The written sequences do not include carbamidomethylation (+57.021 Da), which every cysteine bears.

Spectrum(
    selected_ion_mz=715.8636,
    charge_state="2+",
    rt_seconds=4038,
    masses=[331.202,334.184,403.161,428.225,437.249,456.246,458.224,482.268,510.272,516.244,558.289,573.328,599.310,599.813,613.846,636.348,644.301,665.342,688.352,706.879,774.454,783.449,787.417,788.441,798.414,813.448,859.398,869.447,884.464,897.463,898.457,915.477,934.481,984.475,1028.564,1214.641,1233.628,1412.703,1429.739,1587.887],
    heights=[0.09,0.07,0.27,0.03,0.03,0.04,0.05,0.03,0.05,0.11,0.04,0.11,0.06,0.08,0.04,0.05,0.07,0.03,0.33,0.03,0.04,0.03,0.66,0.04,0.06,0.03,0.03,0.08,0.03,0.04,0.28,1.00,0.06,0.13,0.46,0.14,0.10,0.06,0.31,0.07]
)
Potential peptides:
1. SEWLQVDLESPK, probability 99%
Mods: none
Calculated monoisotopic mass: 1429.7089 Da
Bond coverage: 7 of 11
Order not shown by the fragments: S1-E2, L8-E9, S10-K12
Peak identities:
y3 331.202
y5 573.328
y6 688.352
y7 787.417
y8 915.477
y9 1028.564
y10 1214.641
b3 403.161
b4 516.244
b5 644.301
y8-H2O 897.463
y8-NH3 898.457
y10-NH3²⁺ 599.310
internal LQVD 456.246
y10-NH3²⁺+i 599.813

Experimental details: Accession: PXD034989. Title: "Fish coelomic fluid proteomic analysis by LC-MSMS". Cleaved with trypsin. The experiment used timsTOF Pro as its mass spectrometer.